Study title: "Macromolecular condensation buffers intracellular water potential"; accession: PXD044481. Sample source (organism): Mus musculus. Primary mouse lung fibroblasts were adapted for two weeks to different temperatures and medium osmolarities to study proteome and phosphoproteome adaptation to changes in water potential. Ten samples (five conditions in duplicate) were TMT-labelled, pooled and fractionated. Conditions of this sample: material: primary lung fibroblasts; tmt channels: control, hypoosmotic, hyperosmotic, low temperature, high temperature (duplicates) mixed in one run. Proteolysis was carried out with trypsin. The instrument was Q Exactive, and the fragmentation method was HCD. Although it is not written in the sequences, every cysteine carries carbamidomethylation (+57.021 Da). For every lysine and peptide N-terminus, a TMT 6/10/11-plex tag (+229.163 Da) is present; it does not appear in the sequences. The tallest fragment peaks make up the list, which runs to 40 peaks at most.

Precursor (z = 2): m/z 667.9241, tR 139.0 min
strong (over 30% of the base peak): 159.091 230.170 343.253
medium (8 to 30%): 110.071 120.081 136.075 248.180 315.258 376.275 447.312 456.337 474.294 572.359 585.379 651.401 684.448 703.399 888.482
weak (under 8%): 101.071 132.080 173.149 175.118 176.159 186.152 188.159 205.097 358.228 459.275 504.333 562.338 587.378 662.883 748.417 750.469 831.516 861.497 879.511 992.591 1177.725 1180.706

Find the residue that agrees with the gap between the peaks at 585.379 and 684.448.
Here the gap is 99.069, a match for valine (V) with its residue mass of 99.068.

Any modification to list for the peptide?
No, none.

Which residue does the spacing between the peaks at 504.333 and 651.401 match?
The separation is 147.068, consistent with phenylalanine (F) at residue mass 147.068.

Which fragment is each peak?
230.170 -> whole tag; 343.253 -> b1; 376.275 -> y1; 315.258 -> a1; 585.379 -> b3; 120.081 -> immonium F; 651.401 -> y3; 684.448 -> b4; 456.337 -> b2; 992.591 -> y6; 504.333 -> y2; 879.511 -> y5; 750.469 -> y4; 831.516 -> b5; 861.497 -> y5-H2O; 101.071 -> immonium Q

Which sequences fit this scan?
1. ILEVFQK (confidence 99%)

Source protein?
FAT atypical cadherin 1 (Fat1, A0A1L1SQU7), residues 3755 to 3761.